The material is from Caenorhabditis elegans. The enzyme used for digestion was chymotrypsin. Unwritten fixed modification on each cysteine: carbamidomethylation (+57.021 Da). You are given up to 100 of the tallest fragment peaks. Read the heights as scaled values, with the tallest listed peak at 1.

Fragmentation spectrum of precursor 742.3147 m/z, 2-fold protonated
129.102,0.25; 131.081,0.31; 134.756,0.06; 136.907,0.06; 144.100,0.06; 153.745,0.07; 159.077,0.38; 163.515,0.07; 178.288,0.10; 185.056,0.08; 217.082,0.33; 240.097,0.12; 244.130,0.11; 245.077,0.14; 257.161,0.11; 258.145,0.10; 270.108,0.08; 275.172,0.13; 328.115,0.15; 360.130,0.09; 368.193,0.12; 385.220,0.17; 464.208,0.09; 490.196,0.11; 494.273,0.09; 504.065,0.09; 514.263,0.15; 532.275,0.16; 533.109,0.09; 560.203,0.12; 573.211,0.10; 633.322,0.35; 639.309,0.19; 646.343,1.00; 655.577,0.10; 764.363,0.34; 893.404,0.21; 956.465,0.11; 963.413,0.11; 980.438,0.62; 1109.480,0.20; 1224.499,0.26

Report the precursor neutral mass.
First m/z − 1.00728, then × 2: 1482.615 Da.

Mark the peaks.
y1-H2O 129.10 | a2 131.08 | b2 159.08 | internal TD 217.08 | internal DE 245.08 | y2-H2O 257.16 | y2-NH3 258.15 | y2 275.17 | y3-H2O 385.22 | internal MTEQ 490.20 | y4-H2O 514.26 | y4 532.28 | b6-H2O 573.21 | y5 633.32 | y6 764.36 | y7 893.40 | y8-NH3 963.41 | y8 980.44 | y9 1109.48 | y10 1224.50

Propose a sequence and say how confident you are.
SATDESEMTEQQK
Estimated confidence: 0.99

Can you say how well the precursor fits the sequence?
The computed m/z is 742.3145; the error is therefore +0.3 ppm.

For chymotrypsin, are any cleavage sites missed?
Zero missed sites.